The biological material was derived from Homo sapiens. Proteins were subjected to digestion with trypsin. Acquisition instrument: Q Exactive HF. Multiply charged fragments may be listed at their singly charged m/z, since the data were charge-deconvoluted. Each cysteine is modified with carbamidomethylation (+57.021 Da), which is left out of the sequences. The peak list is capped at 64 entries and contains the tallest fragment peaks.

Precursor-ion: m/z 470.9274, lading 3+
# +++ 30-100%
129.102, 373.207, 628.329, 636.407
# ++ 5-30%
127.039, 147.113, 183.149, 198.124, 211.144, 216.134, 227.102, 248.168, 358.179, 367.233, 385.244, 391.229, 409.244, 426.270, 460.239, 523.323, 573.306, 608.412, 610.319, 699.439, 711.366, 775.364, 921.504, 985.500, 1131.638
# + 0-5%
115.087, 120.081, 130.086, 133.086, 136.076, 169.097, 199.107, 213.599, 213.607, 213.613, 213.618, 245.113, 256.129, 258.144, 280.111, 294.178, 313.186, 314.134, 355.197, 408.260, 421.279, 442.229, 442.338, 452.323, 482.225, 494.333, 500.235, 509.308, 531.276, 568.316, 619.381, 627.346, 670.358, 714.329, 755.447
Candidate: SKPIPIM[+15.9949]PASPQ[+0.9840]K
Assignment confidence: very high, 98%
Mass error: +1.1 ppm; Intensity explained: 81%; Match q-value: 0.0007; Protein's organism: Homo sapiens; Stretches of unproven order: S1-K2
Fragment assignments: 628.329 y6 | 129.102 y1-H2O | 373.207 y3 | 636.407 b6 | 523.323 b5 | 183.149 int(PI-CO) | 426.270 b4 | 358.179 int(PIM[+15.9949]) | 460.239 y4 | 211.144 int(PI) | 216.134 b2 | 985.500 y9 | 409.244 b4-NH3 | 775.364 y7 | 921.504 y9-CH4SO | 711.366 y7-CH4SO | 147.113 y1 | 1131.638 y11-CH4SO | 608.412 a6 | 610.319 y6-H2O | 227.102 int(PQ[+0.9840]) | 198.124 b2-H2O | 130.086 y1-NH3 | 482.225 int(PASPQ[+0.9840]) | 568.316 b11^2+ | 619.381 b6-NH3 | 256.129 int(PAS) | 313.186 b3 | 355.197 y3-H2O | 421.279 int(PIPI) | 442.229 y4-H2O | 199.107 b2-NH3 | 531.276 y5 | 408.260 b4-H2O | 169.097 int(PA) | 258.144 y2-H2O | 314.134 int(SPQ[+0.9840])